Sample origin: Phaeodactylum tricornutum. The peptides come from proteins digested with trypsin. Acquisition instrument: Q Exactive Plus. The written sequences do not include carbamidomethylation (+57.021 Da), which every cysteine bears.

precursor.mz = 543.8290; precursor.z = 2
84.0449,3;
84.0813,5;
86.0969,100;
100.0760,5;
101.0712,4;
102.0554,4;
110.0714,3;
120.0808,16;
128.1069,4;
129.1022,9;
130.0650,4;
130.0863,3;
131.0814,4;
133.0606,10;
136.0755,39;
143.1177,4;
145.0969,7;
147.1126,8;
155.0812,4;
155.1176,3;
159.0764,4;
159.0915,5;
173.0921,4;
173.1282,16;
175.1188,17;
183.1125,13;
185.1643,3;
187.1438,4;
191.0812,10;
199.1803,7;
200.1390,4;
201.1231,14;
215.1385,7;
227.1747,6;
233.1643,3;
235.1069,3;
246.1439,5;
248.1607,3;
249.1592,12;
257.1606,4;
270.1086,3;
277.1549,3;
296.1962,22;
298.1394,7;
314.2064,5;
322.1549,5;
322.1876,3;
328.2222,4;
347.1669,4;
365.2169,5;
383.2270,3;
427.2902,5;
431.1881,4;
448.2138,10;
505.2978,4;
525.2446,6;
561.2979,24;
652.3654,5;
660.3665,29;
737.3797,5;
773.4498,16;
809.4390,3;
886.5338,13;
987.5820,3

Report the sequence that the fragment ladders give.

Precursor m/z 543.8290, charge 2+, neutral mass 1085.643 Da.

With water plus a proton (19.018) as the starting point, the y ladder from the C-terminus reads:
y1 175.1188: +156.1010 = R
y3 347.1669: +172.0481 = perhaps D + G (order unknown)
y4 448.2138: +101.0469 = T
y5 561.2979: +113.0841 = L/I
y6 660.3665: +99.0686 = V
y7 773.4498: +113.0833 = L/I
y8 886.5338: +113.0840 = L/I
y9 987.5820: +101.0482 = T
Last y ion to whole peptide (MH+): 99.07 = V

b ions read from the N-terminal end; the starting point is a proton (1.007):
b2 201.1231: +200.1158 = perhaps L/I + S, or T + V (order unknown)
b3 314.2064: +113.0833 = L/I
b4 427.2902: +113.0838 = L/I

So far the sequence reads VTLLVLT{172.0481}R, with masses in place of the unread parts. Leu and Ile weigh the same, so both are written L.

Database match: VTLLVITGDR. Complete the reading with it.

172.0481: GD, 172.048 by calculation
Calculated mass 1085.644 Da; observed 1085.643 Da.

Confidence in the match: 0.99
Marked peaks:
* 86.0969 = L/I immonium
* 131.0814 = internal TG-CO
* 159.0764 = internal TG
* 173.1282 = a2+
* 175.1188 = y1+
* 183.1125 = b2-H2O+
* 187.1438 = internal TL-CO
* 199.1803 = internal LL-CO
* 201.1231 = b2+
* 215.1385 = internal TL
* 227.1747 = internal LL
* 296.1962 = b3-H2O+
* 314.2064 = b3+
* 328.2222 = internal TLL
* 347.1669 = y3+
* 427.2902 = b4+
* 431.1881 = y4-NH3+
* 448.2138 = y4+
* 561.2979 = y5+
* 660.3665 = y6+
* 773.4498 = y7+
* 886.5338 = y8+
* 987.5820 = y9+